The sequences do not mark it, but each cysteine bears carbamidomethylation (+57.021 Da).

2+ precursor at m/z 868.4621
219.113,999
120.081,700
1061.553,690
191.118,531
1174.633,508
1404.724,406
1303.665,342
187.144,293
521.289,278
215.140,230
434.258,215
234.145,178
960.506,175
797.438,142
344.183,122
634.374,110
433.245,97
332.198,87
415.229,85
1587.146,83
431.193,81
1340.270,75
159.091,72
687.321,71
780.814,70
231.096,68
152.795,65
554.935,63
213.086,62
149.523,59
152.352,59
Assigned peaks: 234.145: y2 | 434.258: y4 | 521.289: y5 | 634.374: y6 | 797.438: y7 | 960.506: y8 | 1061.553: y9 | 1174.633: y10 | 1303.665: y11 | 1404.724: y12 | 219.113: b2 | 332.198: b3 | 433.245: b4 | 415.229: b4-H2O | 191.118: a2 | 187.144: int LT-CO | 213.086: int TE-H2O | 215.140: int LT | 231.096: int TE | 344.183: int LTE | 120.081: imm. F
Sequence: FALTELTYYLSSLSK [99%]
PTMs: none
Elemental formula: C82H126N16O25
Calculated monoisotopic mass: 1734.9080 Da
Error: +0.9 ppm
Matched intensity: 90%
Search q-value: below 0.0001
Protein: Transcription termination factor FttA (fttA, A0A060HNU8)
Residues: 83-97
Protein's organism: Nitrososphaera viennensis

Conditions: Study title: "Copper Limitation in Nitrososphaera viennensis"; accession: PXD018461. This one is from Nitrososphaera viennensis EN76. Conditions of this sample: strain: EN76; material: cells; treatment: copper limitation (TETA chelator); time: 13 days; extract: TRIzol protein extract. Peptides were generated by digestion with trypsin. Spectrometer: Q Exactive Plus. The peak lists were processed by MaxQuant, which moves fragments of known charge to their 1+ m/z.